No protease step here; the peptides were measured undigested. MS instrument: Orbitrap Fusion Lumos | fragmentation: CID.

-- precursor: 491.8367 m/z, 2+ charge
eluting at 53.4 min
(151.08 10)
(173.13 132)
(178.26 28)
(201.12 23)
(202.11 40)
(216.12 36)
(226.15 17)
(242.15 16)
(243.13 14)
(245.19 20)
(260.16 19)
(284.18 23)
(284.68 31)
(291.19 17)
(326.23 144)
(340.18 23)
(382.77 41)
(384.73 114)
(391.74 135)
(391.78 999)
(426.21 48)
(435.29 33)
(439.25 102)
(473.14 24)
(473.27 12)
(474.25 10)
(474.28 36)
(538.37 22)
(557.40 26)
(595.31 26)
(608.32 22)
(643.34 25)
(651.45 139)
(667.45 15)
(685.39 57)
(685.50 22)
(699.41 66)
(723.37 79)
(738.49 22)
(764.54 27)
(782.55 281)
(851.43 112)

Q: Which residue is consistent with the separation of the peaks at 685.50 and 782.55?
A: The gap is 97.05, which matches proline (P), residue mass 97.05.

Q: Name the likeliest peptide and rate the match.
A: SLPKKLALL
Certainty: 99%
Runners-up: n/a

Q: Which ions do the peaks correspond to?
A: 245.19: y2, 557.40: y5, 685.50: y6, 782.55: y7, 391.78: y7++, 201.12: b2, 667.45: b6, 738.49: b7, 173.13: a2, 226.15: PK internal, 538.37: PKKLA internal, 651.45: PKKLAL internal
Probable second peptide in the scan: IPEPSAQQL (2+, m/z 491.76): 260.16: y2, 340.18: b3, 595.31: b6, 643.34: y6, 723.37: b7, 851.43: b8